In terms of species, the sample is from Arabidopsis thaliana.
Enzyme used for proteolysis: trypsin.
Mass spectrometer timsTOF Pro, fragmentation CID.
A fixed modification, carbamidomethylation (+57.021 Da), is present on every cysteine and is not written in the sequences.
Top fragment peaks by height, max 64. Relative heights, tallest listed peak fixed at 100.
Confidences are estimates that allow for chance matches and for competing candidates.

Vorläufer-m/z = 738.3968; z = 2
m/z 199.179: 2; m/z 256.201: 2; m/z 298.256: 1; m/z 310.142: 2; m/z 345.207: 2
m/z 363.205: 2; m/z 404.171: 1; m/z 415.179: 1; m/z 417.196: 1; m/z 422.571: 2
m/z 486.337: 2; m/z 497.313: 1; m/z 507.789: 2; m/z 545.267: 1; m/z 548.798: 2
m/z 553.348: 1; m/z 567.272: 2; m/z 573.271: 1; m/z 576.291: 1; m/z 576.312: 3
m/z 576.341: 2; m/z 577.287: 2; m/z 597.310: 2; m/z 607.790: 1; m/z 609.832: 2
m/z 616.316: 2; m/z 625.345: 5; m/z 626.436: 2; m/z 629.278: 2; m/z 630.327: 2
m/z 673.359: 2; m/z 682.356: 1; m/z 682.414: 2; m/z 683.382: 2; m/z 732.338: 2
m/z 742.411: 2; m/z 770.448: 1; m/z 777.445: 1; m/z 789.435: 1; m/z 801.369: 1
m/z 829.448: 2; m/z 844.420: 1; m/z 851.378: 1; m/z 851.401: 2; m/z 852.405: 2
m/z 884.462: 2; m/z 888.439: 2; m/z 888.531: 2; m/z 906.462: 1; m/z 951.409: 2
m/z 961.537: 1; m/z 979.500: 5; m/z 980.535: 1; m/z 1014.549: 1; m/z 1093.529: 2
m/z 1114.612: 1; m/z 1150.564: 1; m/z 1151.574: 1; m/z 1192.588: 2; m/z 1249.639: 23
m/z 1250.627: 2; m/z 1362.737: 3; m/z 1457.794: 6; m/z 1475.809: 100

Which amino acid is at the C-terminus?
It is lysine (K).

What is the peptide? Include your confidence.
LLVGNKCDLTSQK (0.99)

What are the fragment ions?
576.341,y5
851.401,y7
979.500,y8
1150.564,y10
1249.639,y11
497.313,b5
1114.612,b10
673.359,y6-18
417.196,y7-18^2
567.272,y10-17^2
616.316,y11-18^2
548.798,b10-18^2
1475.809,precursor
1151.574,y10 isotope

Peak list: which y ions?
y5, y7, y8, y10 and y11.

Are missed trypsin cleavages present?
Missed after K6; count 1.

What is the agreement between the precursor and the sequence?
The expected m/z is 738.3980, making the error -1.6 ppm.